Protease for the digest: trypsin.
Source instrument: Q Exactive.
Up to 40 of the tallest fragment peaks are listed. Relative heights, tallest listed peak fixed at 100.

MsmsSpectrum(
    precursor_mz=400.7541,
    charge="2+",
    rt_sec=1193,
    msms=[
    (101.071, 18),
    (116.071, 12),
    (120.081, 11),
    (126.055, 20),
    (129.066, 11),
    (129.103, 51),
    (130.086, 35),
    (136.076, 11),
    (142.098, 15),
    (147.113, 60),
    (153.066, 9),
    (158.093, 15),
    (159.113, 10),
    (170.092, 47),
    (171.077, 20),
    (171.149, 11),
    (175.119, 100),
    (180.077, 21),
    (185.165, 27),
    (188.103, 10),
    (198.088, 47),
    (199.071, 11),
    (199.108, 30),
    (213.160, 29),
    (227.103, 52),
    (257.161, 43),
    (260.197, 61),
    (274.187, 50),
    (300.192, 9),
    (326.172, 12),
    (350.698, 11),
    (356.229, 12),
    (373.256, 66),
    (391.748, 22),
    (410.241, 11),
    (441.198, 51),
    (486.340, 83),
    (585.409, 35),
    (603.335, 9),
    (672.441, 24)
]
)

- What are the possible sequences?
  #1 QSVLVVR (prob. 99%)

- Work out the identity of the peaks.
    175.119 y1
  486.340 y4
  373.256 y3
  274.187 y2
  198.088 b2-H2O
  257.161 y2-NH3
  585.409 y5
  213.160 internal VL
  185.165 internal VL-CO
  672.441 y6
  391.748 precursor-H2O 2+
  101.071 a1
  158.093 y1-NH3
  356.229 y3-NH3
  199.071 b2-NH3
  410.241 b4-H2O
  188.103 a2
  300.192 internal SVL

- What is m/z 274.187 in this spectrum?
  The signal at m/z 274.187 is annotated y2: the last 2 residues (VR), charge 1+.

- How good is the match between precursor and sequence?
  m/z (calc) = 400.7531; error = +2.6 ppm.

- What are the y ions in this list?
  y1, y2, y3, y4, y5 and y6.

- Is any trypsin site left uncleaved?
  It has none.